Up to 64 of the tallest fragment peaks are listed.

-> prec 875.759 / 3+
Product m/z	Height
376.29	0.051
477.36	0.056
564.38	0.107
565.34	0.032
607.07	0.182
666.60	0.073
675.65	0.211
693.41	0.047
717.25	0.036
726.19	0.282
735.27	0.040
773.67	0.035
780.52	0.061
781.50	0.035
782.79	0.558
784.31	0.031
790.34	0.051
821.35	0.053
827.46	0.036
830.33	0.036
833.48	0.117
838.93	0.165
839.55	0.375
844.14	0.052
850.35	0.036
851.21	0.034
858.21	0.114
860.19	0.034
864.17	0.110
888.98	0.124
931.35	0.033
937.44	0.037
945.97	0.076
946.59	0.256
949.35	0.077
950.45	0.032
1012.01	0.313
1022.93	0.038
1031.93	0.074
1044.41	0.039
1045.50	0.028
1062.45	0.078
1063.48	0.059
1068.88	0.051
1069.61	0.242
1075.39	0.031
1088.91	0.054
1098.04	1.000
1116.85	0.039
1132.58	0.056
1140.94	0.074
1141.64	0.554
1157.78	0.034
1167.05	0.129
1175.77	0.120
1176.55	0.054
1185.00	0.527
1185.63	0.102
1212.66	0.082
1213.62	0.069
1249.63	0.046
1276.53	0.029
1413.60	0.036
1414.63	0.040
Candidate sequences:
  GAESSGDMDVLLTHPSFTSESTK[+229.1629] (0.99)
Calculated monoisotopic mass: 2624.2479 Da | Share of listed intensity explained: 63% | Backbone bonds with an ion: 15 of 22 | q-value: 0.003 | Protein match: DNA polymerase beta (POLB, P06746) | Position in protein: 184-206 | Taxon: Homo sapiens | Measured neutral mass: 2624.255 Da | Residues whose order the peaks leave open: G1-A2, G6-D7, L12-T13, P15-T18
Assignments: 376.29 = y1 | 477.36 = y2 | 564.38 = y3 | 565.34 = y3 M+1 | 607.07 = y9++ | 675.65 = y10++ | 693.41 = y4 | 717.25 = b8-H2O | 726.19 = y11++ or y18-H2O+++ | 735.27 = b8 | 780.52 = y5 | 781.50 = y5 M+1 | 782.79 = y12++ | 833.48 = y21+++ | 838.93 = y13++ | 850.35 = b9 | 864.17 = b17-H2O++ | 888.98 = y14++ | 931.35 = b10-H2O | 945.97 = y15++ | 949.35 = b10 | 950.45 = b10 M+1 | 1012.01 = y16++ | 1044.41 = b11-H2O | 1045.50 = b11-H2O M+1 | 1062.45 = b11 | 1063.48 = b11 M+1 | 1098.04 = y18++ | 1175.77 = y20-H2O++ | 1185.00 = y20++ | 1212.66 = y9 | 1213.62 = y9 M+1 | 1276.53 = b13 | 1413.60 = b14

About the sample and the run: The sample originates from Homo sapiens. The sample: run type: fraction series; strain: Jurkat; material: cells; health: T-cell acute lymphoblastic leukemia cell line; time: 4 hours; tmt channels: vehicle (DMSO) x3, ALV1 1 µM, ALV2 1 µM; fraction: 3. The enzyme used for digestion was trypsin. Which instrument and fragmentation? Orbitrap Fusion Lumos and CID. Fragments were measured at unit resolution, so match them within 0.5 m/z.